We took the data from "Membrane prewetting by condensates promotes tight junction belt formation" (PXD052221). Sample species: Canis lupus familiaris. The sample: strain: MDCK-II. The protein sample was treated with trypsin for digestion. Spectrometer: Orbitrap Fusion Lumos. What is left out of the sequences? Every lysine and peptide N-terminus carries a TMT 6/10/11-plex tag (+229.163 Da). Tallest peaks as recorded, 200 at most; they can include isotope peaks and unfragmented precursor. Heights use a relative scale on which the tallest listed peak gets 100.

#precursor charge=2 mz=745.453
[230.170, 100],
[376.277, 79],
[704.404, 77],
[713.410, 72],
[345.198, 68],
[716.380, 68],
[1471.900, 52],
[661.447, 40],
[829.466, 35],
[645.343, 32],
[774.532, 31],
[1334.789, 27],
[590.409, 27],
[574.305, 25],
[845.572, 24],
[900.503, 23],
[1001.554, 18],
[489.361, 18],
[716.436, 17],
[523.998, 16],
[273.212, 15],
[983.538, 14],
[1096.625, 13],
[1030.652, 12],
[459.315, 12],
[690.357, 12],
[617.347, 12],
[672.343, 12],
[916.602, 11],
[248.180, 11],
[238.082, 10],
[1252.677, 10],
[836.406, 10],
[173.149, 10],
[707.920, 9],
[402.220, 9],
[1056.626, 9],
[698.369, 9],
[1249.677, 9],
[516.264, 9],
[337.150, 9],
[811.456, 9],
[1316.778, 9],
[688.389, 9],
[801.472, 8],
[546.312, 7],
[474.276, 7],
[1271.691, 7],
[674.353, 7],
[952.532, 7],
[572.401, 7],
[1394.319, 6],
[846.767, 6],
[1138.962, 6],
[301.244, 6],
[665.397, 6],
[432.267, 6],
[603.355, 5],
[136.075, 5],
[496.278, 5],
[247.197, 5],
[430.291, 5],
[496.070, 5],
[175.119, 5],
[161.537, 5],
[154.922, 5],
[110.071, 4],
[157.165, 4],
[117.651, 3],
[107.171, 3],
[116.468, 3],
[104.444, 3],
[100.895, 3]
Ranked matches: {"DVNASIATIK": "moderate", "DVNSAIATIK": "very weak"}
The peaks leave doubt about the order of one residue pair.
Annotation (first sequence):
230.170  intact tag
376.277  y1
345.198  b1
716.380  b5
661.447  y4
829.466  b6
774.532  y5
590.409  y3
900.503  b7
1001.554  b8
489.361  y2
983.538  b8-H2O
1096.625  b9-H2O
698.369  b5-H2O
811.456  b6-H2O
688.389  a5
801.472  a6
572.401  y3-H2O